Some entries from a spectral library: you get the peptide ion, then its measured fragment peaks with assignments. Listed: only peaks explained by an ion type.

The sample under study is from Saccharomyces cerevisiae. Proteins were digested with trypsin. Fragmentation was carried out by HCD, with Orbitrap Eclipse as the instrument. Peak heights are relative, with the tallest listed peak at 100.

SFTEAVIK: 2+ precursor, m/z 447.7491
#1 207.11   100 a2+
#2 231.10   4 TE internal
#3 235.11   8 b2+
#4 242.19   4 y2-H2O+
#5 260.20   17 y2+
#6 300.15   3 EAV internal
#7 302.13   20 TEA internal
#8 359.26   5 y3+
#9 395.23   6 y7-H2O++
#10 401.20   17 TEAV internal
#11 430.30   13 y4+
#12 438.75   4 parent-H2O++
#13 439.24   3 parent-NH3++
#14 518.22   4 b5-H2O+
#15 559.34   11 y5+
#16 617.29   7 b6-H2O+
#17 660.39   62 y6+
#18 789.45   3 y7-H2O+
Certainty: near certain, 99%

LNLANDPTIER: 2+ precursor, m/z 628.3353
#1 175.12   13 y1+
#2 200.14   13 a2+
#3 211.11   9 b2-NH3+
#4 228.13   71 b2+
#5 299.17   6 y5-H2O++
#6 341.22   23 b3+
#7 412.25   6 b4+
#8 615.34   100 y5+
#9 730.37   16 y6+
#10 844.41   61 y7+
#11 915.45   70 y8+
#12 1028.53   41 y9+
#13 1142.58   8 y10+
Certainty: near certain, 99%

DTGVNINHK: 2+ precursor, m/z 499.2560
#1 189.09   65 a2+
#2 199.07   27 b2-H2O+
#3 217.08   27 b2+
#4 252.11   9 NH internal
#5 256.09   59 b3-H2O+
#6 258.14   7 TGV internal
#7 266.16   10 y2-H2O+
#8 274.10   19 b3+
#9 284.17   22 y2+
#10 313.17   8 y5++
#11 345.17   12 a4+
#12 362.71   8 y6++
#13 373.17   9 b4+
#14 381.19   10 y3-NH3+
#15 391.22   27 y7++
#16 398.22   27 y3+
#17 441.74   20 y8++
#18 490.25   10 parent-H2O++
#19 490.75   9 parent-NH3++
#20 511.30   18 y4+
#21 608.32   24 y5-NH3+
#22 625.34   99 y5+
#23 724.41   20 y6+
#24 764.40   20 y7-NH3+
#25 781.43   100 y7+
Certainty: near certain, 99%